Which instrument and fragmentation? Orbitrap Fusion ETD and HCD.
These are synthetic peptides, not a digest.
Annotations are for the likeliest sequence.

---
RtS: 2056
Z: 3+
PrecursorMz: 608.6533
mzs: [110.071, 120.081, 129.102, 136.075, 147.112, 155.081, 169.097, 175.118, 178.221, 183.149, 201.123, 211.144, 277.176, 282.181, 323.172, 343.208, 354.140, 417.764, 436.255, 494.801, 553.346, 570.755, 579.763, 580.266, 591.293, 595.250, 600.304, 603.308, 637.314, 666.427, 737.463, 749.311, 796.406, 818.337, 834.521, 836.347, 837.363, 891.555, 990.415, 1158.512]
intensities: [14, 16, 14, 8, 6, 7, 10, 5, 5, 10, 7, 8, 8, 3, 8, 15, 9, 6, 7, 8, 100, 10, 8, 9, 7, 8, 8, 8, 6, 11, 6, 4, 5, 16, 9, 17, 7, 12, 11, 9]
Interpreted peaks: y5 = 553.346, y5(2+) = 277.176, y6 +L = 666.427, y7 +A = 737.463, y8 +P = 834.521, y8(2+) = 417.764, y9 +G = 891.555, y10(2+) +P = 494.801, b3 +DTH = 354.140, b6 +PGS = 595.250, b8 +PG = 749.311, b9 +S = 836.347, b11 +PG = 990.415, b13 +PA = 1158.512, b13(2+) = 579.763, y2-18 = 169.097, y3-18 = 282.181, b9-18 = 818.337, b13-18(2+) = 570.755, int. PG = 155.081, int. PL-28 = 183.149, int. PL = 211.144, int. PGPA = 323.172, int. PGPAL = 436.255, Imm-H = 110.071, b13(2+) M+1 = 580.266, b9 M+1 = 837.363
Proposed peptides: {"DTHPGSPGSPGPALRPLPA": "fairly high", "DTHPGSPGSPGPALPRLPA": "very low"}
PTMs: none | Elemental formula: C80H126N24O25 | Calculated monoisotopic mass: 1822.9326 Da | Mass error: +3.0 ppm | Matched intensity: 75% | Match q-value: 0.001 | Observed mass: 1822.938 Da